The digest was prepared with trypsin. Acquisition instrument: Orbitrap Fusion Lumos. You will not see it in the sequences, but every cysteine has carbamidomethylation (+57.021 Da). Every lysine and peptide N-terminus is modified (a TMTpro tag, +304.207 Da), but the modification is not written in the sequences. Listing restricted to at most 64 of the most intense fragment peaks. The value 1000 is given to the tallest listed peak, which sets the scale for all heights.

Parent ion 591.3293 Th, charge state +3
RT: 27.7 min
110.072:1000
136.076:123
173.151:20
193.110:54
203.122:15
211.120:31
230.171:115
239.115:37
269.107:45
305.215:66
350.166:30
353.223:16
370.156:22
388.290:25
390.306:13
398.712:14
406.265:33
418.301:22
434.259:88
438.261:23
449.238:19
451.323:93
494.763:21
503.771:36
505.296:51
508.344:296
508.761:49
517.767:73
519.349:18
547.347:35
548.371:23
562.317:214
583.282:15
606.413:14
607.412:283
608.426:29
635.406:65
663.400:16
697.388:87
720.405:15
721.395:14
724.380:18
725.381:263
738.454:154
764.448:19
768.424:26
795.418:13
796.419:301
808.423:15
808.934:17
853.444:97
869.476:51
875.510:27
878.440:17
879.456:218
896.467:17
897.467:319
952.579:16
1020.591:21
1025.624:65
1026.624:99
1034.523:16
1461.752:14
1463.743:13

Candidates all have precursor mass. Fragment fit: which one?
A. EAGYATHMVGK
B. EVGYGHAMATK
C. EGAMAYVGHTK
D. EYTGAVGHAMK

A, that is, EAGYATHMVGK. b and y ions matched to peaks: 15 for A, 2 for B, 3 for C and 2 for D.

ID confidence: 99%
Labelled peaks:
mz,ion
110.072,immonium H
897.467,b6
796.419,b5
508.344,y2
607.412,y3
725.381,b4
879.456,b6-H2O
562.317,b3
738.454,y4
136.076,immonium Y
451.323,y1
434.259,b1
697.388,a4
517.767,b7^2
305.215,tag ion
505.296,b2
869.476,a6
508.761,b7-H2O^2
269.107,internal HM
239.115,internal TH
406.265,a1
211.120,internal TH-CO
875.510,y5
768.424,a5
438.261,y5^2
370.156,internal THM
1034.523,b7
583.282,b8^2